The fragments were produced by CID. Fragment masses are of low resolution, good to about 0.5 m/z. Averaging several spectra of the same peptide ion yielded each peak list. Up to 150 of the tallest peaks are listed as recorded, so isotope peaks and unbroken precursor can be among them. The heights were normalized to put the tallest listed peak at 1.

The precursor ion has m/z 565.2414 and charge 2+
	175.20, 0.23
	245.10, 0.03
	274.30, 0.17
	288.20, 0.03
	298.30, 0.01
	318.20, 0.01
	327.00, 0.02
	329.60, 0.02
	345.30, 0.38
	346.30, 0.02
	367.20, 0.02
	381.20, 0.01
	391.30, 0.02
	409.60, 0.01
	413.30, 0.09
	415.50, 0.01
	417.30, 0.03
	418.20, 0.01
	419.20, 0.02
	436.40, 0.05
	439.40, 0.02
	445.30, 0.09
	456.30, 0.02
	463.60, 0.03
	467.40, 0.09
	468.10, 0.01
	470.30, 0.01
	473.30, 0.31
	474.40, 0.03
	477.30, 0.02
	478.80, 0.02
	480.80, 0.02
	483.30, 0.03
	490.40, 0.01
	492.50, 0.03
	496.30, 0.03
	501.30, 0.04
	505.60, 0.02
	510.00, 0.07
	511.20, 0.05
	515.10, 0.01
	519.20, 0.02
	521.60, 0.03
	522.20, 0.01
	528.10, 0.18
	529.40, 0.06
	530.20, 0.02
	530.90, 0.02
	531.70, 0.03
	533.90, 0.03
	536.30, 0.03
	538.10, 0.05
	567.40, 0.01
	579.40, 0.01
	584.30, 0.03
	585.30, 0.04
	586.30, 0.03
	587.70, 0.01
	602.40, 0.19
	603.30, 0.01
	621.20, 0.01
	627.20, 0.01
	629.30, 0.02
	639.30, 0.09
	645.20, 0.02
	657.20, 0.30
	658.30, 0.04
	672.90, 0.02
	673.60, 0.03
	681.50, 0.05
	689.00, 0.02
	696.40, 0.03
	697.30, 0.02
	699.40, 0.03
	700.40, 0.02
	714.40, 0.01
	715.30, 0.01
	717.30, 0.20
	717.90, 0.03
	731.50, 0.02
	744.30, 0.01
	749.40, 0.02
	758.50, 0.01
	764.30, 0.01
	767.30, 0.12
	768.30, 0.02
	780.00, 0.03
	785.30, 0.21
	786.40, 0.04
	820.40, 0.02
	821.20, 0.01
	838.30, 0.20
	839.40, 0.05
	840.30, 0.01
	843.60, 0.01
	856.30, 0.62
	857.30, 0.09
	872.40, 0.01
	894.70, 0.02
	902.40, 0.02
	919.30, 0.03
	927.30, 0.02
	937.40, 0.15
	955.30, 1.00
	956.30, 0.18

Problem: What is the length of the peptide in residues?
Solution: Its length is 10 residues.

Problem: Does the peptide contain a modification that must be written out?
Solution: Yes, it has cyclisation to pyroglutamate on Q1.

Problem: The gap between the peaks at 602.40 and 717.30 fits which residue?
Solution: Taking the difference yields 114.90, in agreement with aspartate (D), residue mass 115.03.

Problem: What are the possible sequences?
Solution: {"Q[Gln->pyro-Glu]EGDDEQAVR": 0.99}

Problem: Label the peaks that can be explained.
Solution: 175.20 is y1 | 274.30 is y2 | 345.30 is y3 | 413.30 is b4 | 445.30 is y8^2 | 473.30 is y4 | 474.40 is y4+i | 528.10 is b5 | 584.30 is y5-18 | 585.30 is y5-17 | 602.40 is y5 | 603.30 is y5+i | 639.30 is b6-18 | 657.20 is b6 | 658.30 is b6+i | 699.40 is y6-18 | 717.30 is y6 | 767.30 is b7-18 | 785.30 is b7 | 786.40 is b7+i | 838.30 is b8-18 | 856.30 is b8 | 857.30 is b8+i | 937.40 is b9-18 | 955.30 is b9 | 956.30 is b9+i